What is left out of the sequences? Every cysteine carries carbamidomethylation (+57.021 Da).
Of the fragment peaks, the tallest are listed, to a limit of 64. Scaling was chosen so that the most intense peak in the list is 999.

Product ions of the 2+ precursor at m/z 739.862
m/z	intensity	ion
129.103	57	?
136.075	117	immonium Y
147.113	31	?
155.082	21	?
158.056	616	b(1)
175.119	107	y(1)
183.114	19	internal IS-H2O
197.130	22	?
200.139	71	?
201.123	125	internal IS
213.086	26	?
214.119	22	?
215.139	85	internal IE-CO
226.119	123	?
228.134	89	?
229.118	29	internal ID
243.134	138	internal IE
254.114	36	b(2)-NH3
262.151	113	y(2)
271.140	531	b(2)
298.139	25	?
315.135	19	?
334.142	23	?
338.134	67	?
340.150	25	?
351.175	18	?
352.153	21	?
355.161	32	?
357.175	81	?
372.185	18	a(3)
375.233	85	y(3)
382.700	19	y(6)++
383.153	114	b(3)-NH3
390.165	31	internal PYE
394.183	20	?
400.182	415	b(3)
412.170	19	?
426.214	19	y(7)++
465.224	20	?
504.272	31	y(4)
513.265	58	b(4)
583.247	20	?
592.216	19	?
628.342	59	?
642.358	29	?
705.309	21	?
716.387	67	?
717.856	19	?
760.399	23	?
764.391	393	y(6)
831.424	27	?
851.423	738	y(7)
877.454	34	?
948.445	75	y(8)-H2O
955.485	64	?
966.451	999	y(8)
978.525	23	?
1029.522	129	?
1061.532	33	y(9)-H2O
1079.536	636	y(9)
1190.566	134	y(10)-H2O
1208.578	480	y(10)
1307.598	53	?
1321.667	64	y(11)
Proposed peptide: [Carbamyl]-NIEIDSPYEISR
Reliability: 0.99
Modifications: carbamylation on the N-terminus
Formula: C63H99N17O24
Intensity explained: 82%
Backbone bonds with an ion: 10 of 11
From protein: Dolichyl-diphosphooligosaccharide--protein glycosyltransferase subunit 1 (RPN1, P04843)
Residues: 380-391
Residues whose order the peaks leave open: P7-Y8

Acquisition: The sample under study is from Homo sapiens. Experimental condition: run type: fraction series; strain: HEK293; material: cells; fraction: 02. Digest: trypsin. Which fragmentation method? HCD.